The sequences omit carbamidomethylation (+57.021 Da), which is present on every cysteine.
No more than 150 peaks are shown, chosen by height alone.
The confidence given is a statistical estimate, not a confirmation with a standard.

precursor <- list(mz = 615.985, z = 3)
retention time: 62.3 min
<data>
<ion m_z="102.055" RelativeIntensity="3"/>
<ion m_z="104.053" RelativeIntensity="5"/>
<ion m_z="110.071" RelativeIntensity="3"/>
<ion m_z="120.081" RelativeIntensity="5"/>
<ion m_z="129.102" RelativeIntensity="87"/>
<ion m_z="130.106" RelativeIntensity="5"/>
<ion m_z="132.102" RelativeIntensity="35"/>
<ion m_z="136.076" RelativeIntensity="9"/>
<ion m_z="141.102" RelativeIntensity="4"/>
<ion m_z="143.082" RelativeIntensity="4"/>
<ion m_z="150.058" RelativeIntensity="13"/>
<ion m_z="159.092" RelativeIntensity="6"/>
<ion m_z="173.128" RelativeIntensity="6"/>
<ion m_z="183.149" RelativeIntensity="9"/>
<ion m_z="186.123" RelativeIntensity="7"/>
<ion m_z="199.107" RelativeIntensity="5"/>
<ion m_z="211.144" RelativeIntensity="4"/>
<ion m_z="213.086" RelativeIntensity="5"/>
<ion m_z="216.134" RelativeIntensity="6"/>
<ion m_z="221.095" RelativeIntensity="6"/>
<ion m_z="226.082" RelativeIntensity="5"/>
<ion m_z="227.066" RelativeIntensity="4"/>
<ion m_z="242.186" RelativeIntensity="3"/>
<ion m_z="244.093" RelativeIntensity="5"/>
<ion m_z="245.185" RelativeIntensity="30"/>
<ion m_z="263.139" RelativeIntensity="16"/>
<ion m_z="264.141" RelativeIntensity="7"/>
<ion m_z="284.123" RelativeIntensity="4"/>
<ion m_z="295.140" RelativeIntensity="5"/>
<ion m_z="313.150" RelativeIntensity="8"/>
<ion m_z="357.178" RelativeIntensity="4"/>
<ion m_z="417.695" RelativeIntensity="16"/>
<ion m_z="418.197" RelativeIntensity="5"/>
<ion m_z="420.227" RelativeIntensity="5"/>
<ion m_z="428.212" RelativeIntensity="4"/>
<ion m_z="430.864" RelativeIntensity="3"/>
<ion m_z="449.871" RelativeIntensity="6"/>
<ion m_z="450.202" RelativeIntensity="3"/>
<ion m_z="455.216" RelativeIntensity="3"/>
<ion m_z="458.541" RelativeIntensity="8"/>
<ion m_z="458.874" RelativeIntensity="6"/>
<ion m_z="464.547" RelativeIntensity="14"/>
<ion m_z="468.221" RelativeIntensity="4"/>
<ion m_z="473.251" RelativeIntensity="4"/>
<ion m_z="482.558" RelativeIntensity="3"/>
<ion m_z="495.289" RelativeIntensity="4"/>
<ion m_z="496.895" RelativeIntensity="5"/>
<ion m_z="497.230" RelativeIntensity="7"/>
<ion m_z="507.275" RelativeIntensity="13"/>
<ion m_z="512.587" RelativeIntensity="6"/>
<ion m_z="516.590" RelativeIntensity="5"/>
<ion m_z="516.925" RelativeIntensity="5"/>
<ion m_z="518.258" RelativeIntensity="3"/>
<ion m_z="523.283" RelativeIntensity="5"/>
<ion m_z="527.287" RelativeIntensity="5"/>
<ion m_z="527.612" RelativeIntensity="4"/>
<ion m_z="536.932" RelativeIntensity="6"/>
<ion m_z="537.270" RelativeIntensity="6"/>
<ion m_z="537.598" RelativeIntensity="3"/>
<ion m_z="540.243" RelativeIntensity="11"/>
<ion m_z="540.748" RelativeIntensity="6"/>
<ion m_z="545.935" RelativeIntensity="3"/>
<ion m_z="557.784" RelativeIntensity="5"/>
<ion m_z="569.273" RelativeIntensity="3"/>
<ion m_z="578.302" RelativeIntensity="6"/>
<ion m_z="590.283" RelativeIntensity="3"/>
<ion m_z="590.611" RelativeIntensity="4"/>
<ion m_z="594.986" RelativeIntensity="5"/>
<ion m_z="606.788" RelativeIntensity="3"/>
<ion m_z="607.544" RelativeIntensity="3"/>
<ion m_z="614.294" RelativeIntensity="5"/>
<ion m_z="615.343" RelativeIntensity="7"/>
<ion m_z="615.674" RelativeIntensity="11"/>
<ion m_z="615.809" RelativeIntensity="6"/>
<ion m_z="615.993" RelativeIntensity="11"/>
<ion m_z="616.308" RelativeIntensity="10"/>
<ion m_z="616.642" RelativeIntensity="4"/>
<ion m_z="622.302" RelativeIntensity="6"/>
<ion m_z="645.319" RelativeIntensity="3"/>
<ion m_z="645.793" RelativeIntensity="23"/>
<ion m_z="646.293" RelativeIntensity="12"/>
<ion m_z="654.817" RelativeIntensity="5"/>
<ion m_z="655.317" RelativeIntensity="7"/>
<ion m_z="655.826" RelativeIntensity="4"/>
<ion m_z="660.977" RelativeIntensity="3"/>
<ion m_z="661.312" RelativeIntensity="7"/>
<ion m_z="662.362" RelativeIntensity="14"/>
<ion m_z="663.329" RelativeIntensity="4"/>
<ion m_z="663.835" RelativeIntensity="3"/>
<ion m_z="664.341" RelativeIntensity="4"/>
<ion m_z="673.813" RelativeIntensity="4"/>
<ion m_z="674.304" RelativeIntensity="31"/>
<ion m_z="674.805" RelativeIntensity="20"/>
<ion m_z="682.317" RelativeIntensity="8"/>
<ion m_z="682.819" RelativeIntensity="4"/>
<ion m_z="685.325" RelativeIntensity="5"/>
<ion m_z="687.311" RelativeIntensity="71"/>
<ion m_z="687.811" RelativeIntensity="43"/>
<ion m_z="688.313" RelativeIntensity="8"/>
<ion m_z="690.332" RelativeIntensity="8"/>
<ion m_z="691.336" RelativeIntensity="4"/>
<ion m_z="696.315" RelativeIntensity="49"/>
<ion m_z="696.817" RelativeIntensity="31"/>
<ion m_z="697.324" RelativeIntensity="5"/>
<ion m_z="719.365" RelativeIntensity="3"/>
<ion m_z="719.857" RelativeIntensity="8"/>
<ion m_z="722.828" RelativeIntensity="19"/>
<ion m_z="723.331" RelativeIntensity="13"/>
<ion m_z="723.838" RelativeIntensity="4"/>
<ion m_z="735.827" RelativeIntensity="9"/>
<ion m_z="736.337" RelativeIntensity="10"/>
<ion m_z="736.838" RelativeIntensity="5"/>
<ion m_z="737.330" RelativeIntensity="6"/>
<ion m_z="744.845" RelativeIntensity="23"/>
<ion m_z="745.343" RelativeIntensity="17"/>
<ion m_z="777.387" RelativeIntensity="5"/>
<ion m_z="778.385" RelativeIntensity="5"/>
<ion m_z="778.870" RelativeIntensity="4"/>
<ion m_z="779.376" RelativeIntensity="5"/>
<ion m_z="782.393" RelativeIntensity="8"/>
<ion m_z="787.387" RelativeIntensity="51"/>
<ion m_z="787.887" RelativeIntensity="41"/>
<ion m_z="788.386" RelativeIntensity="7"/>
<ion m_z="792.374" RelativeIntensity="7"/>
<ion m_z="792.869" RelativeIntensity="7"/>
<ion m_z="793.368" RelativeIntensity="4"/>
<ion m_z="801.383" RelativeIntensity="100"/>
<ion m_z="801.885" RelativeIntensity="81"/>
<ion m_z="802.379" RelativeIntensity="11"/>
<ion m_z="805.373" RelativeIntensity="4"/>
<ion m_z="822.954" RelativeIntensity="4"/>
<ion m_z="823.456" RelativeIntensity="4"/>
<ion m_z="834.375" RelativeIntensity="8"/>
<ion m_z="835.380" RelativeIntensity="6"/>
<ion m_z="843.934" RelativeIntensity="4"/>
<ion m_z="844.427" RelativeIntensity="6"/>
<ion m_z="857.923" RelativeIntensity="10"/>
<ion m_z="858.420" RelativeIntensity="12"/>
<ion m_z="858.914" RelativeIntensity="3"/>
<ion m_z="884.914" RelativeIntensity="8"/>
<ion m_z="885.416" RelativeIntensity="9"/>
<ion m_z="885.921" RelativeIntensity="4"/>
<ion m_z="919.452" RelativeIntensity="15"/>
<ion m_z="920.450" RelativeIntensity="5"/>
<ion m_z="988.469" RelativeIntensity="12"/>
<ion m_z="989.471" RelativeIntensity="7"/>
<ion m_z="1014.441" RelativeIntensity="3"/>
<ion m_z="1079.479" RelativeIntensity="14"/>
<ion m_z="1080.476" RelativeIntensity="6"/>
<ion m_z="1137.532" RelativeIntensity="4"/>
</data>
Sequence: YPEVRHHCPNTPIIL (confident)
Mods: only the fixed ones | Cleavages seen: 8 of 14 | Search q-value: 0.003 | Taxon: Homo sapiens | Observed mass: 1844.933 Da | Order not fixed by the main ion series: Y1-H6, P9-N10
Ions assigned: y1 +L 132.102, y2 +I 245.185, b6 782.393, b7 +H 919.452, b8 +C 1079.479, b8 2+ 540.243, b10 2+ +PN 645.793, b11 2+ +T 696.315, b12 2+ +P 744.845, b13 2+ +I 801.383, b14 2+ +I 857.923, b11-H2O 2+ 687.311, b13-H2O 2+ 792.374, int PNT-H2O 295.140, int PNT 313.150, int PNTPI 523.283, Imm-E 102.055, Imm-H 110.071, Imm-Y 136.076, b8 2+ isotope 540.748, b10 2+ isotope 646.293, b11-H2O 2+ isotope 687.811, b11-H2O 2+ 2nd isotope 688.313, b11 2+ isotope 696.817, b11 2+ 2nd isotope 697.324, b12 2+ isotope 745.343, b13-H2O 2+ isotope 792.869, b13-H2O 2+ 2nd isotope 793.368, b13 2+ isotope 801.885, b14 2+ isotope 858.420, b7 isotope 920.450, b8 isotope 1080.476

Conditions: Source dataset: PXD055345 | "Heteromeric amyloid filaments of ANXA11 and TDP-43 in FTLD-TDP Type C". The sample was prepared from Homo sapiens. Experimental condition: material: prefrontal cortex, sarkosyl-insoluble filament extract; clinical group: FTLD-TDP type C; extract: sarkosyl-insoluble, chymotrypsin digest; fraction: 4. Peptides were generated by digestion with chymotrypsin. Acquisition details: instrument Q Exactive Plus, fragmentation HCD.